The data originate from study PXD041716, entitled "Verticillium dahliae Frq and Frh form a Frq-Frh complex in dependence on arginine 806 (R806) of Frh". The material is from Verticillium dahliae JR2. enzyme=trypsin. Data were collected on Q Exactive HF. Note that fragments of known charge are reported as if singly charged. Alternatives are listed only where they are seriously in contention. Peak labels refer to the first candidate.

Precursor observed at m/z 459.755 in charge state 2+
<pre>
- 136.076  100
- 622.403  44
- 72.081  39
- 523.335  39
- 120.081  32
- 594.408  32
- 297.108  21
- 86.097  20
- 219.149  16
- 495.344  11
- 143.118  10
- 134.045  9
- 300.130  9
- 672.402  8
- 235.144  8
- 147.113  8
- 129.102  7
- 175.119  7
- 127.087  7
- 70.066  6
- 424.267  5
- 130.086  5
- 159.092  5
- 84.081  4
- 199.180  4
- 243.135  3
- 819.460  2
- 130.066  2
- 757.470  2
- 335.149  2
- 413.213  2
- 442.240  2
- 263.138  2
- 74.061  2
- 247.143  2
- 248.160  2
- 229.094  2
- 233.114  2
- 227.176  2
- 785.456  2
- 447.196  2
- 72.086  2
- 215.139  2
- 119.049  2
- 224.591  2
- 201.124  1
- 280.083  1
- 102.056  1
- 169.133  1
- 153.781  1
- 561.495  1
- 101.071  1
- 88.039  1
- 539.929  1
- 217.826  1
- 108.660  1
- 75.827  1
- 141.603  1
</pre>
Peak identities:
134.045	y1
297.108	y2
424.267	b4
523.335	b5
622.403	b6
495.344	a5
594.408	a6
235.144	VY-CO internal
263.138	VY internal
70.066	imm(P)
72.081	imm(V)
86.097	imm(L/I)
88.039	imm(D)
136.076	imm(Y)
Ranked matches:
* RGPLVVYD: 0.95
PTMs: none | Intensity explained: 66% | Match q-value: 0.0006 | Precursor neutral mass: 917.495 Da | Termini: one end was not made by the enzyme | Residues the ladder does not order: R1-L4